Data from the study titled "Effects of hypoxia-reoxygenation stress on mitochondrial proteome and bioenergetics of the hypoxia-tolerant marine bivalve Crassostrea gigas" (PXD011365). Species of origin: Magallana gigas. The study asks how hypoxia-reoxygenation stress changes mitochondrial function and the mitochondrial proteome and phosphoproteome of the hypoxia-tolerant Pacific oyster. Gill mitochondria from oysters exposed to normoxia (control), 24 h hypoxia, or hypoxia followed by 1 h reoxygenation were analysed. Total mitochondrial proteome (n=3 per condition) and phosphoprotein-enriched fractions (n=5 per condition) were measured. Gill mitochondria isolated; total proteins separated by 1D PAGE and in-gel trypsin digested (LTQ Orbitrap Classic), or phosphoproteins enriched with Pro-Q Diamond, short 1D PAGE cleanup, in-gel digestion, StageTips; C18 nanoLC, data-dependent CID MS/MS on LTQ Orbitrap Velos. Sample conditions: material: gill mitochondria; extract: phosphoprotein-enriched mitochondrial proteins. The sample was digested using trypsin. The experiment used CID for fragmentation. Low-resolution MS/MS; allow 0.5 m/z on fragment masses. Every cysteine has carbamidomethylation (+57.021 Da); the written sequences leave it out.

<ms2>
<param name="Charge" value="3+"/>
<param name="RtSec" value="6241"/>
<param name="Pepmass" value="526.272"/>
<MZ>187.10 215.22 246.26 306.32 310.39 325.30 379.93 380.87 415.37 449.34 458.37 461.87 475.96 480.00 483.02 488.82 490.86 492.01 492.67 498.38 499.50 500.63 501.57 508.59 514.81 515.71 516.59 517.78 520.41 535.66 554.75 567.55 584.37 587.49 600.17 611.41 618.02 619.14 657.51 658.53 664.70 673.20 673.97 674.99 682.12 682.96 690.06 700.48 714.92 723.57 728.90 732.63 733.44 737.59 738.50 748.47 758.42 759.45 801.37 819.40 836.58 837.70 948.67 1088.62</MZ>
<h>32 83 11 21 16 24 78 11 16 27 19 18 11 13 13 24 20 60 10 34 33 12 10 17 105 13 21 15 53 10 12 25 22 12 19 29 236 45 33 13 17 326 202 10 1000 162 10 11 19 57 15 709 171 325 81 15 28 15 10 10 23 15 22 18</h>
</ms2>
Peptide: ITQFEAEFLDHVK (confidence 99%)
Monoisotopic mass: 1575.7933 Da; Explained intensity: 54%; Backbone bonds with an ion: 6 of 12; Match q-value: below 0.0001; Neutral mass: 1575.794 Da
Identified fragments: 682.12 [y(11) 2+] | 732.63 [y(12) 2+] | 618.02 [y(10) 2+] | 215.22 [b(2)] | 379.93 [y(6) 2+] | 723.57 [y(12)-H2O 2+] | 520.41 [parent-H2O 3+] | 498.38 [y(4)] | 657.51 [b(11)-H2O 2+] | 187.10 [a(2)] | 611.41 [y(5)] | 758.42 [y(6)] | 325.30 [b(3)-H2O] | 488.82 [y(12) 3+] | 306.32 [y(5) 2+] | 759.45 [y(6) M+1]